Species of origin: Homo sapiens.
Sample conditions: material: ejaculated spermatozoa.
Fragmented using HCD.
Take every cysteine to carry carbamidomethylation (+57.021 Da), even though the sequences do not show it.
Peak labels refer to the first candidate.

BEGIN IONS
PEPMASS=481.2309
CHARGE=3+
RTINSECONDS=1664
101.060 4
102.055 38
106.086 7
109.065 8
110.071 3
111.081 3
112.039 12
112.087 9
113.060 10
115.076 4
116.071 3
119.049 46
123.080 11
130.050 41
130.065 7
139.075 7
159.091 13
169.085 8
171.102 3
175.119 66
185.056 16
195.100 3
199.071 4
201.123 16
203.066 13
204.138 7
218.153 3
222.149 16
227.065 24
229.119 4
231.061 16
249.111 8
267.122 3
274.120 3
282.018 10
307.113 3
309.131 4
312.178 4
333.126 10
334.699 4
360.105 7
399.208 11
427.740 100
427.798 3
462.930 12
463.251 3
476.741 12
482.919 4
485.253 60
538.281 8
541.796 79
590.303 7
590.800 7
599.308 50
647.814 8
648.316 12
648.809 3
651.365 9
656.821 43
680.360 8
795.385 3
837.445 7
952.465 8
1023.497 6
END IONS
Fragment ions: 175.119 y1 +R, 312.178 y2 +H, 399.208 y3 +S, 334.699 y5 2+ +LR, 427.740 y6 2+ +W, 485.253 y7 2+ +D, 541.796 y8 2+ +I, 599.308 y9 2+ +D, 656.821 y10 2+ +D, 130.050 b1 +(+42.01)-S, 360.105 b3 +DD, 538.281 y4-NH3, 651.365 y5-NH3, 837.445 y6-NH3, 952.465 y7-NH3, 476.741 y7-NH3 2+, 590.303 y9-H2O 2+, 590.800 y9-NH3 2+, 647.814 y10-H2O 2+, 227.065 b2-H2O, 102.055 a1, 201.123 internal DI-CO, 203.066 internal DD-CO, 229.119 internal DI, 231.061 internal DD, 110.071 Imm-H, 112.087 Imm-R-NH3, 159.091 Imm-W
Proposed peptide: (+42.01)-SDDIDWLRSHR, probability 99%
Mods: acetylation on the N-terminus
Theoretical neutral mass: 1440.6746 Da
Matched intensity: 70%
From protein: A-kinase anchor protein 4 (AKAP4, Q5JQC9)
Residues: 11-21
Organism: Homo sapiens
Observed mass: 1440.671 Da
Order not fixed by the main ion series: L7-R8